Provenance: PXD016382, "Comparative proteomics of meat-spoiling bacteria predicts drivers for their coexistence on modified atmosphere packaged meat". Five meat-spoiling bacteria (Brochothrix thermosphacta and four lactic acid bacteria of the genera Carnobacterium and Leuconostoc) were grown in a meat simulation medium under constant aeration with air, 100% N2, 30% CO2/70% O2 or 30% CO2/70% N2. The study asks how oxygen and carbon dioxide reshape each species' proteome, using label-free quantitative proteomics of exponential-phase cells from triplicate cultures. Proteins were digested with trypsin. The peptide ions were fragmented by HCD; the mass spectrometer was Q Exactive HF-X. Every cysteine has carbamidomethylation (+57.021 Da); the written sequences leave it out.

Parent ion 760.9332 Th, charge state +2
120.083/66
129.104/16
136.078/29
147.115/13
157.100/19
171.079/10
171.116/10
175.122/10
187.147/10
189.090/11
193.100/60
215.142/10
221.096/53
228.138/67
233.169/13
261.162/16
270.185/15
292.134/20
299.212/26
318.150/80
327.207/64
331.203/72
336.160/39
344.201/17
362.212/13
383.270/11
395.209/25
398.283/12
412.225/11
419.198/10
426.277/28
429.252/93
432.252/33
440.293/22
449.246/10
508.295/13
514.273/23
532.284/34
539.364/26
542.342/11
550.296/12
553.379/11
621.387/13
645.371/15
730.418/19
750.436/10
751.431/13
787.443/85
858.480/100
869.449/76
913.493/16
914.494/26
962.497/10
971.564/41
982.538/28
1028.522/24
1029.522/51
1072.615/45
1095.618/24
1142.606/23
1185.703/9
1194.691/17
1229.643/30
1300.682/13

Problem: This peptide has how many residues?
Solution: Its length is 15 residues.

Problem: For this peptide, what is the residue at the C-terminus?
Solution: Residue: lysine (K).

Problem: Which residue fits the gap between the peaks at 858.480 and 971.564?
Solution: Delta = 113.084; match: leucine or isoleucine (L/I) (residue mass 113.084).

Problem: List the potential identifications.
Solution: STFLTIAGGLQTPSK (99%)

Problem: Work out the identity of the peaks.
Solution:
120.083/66 F immonium
129.104/16 y1-H2O
136.078/29 ?
147.115/13 y1
157.100/19 ?
171.079/10 b2-H2O
171.116/10 ?
175.122/10 ?
187.147/10 ?
189.090/11 b2
193.100/60 ?
215.142/10 ?
221.096/53 ?
228.138/67 ?
233.169/13 ?
261.162/16 ?
270.185/15 ?
292.134/20 ?
299.212/26 ?
318.150/80 b3-H2O
327.207/64 ?
331.203/72 y3
336.160/39 b3
344.201/17 internal TFL-H2O
362.212/13 internal TFL
383.270/11 ?
395.209/25 ?
398.283/12 ?
412.225/11 ?
419.198/10 ?
426.277/28 ?
429.252/93 ?
432.252/33 y4
440.293/22 ?
449.246/10 b4
508.295/13 ?
514.273/23 ?
532.284/34 b5-H2O
539.364/26 ?
542.342/11 ?
550.296/12 b5
553.379/11 ?
621.387/13 ?
645.371/15 b6-H2O
730.418/19 y7
750.436/10 ?
751.431/13 ?
787.443/85 y8
858.480/100 y9
869.449/76 ?
913.493/16 ?
914.494/26 ?
962.497/10 ?
971.564/41 y10
982.538/28 ?
1028.522/24 ?
1029.522/51 ?
1072.615/45 y11
1095.618/24 ?
1142.606/23 ?
1185.703/9 y12
1194.691/17 ?
1229.643/30 ?
1300.682/13 ?
Probable co-eluting peptide: GVAVVIIPDDIPANK, charge 2, m/z 760.95; its peaks: b2 157.100, b3 228.138, y2 261.162, b4 327.207, b5 426.277, y4 429.252, b6 539.364, y5 542.342, y8 869.449, y9 982.538, y10 1095.618, y11 1194.691